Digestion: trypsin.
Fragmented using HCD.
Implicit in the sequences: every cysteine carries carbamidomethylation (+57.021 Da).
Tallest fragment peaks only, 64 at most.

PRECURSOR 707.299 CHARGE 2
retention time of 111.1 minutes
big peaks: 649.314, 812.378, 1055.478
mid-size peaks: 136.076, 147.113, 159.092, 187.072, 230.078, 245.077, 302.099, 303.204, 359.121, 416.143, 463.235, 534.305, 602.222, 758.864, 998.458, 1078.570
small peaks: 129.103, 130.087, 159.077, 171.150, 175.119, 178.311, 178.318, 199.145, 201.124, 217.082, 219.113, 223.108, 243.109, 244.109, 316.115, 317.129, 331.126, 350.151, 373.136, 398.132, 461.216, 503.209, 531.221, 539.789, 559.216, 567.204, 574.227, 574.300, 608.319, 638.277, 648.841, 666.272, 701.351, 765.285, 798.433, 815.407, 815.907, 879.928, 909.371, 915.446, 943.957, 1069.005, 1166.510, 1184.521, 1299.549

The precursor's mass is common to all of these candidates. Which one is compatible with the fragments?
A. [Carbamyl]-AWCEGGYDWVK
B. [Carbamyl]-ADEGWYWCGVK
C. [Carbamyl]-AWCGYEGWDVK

B fits best. The matched b and y ions number 2 for A, 14 for B and 2 for C.

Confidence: 0.90
Assigned peaks: [(812.378, "y_6"), (1055.478, "y_8"), (649.314, "y_5"), (416.143, "b_4"), (463.235, "y_4"), (998.458, "y_7"), (230.078, "b_2"), (302.099, "int(DEG)"), (245.077, "int(DE)"), (359.121, "b_3"), (136.076, "imm. Y"), (187.072, "int(EG)"), (147.113, "y_1"), (303.204, "y_3"), (159.092, "imm. W"), (602.222, "b_5"), (1299.549, "y_10"), (130.087, "y_1-17"), (1184.521, "y_9"), (129.103, "y_1-18"), (574.227, "a_5"), (217.082, "int(DE-28)"), (244.109, "int(GW)"), (765.285, "b_6"), (317.129, "int(CGV)"), (159.077, "int(EG-28)"), (398.132, "b_4-18"), (350.151, "int(WY)"), (567.204, "int(YWCG)"), (1166.510, "y_9-18"), (503.209, "int(WCGV)"), (331.126, "a_3")]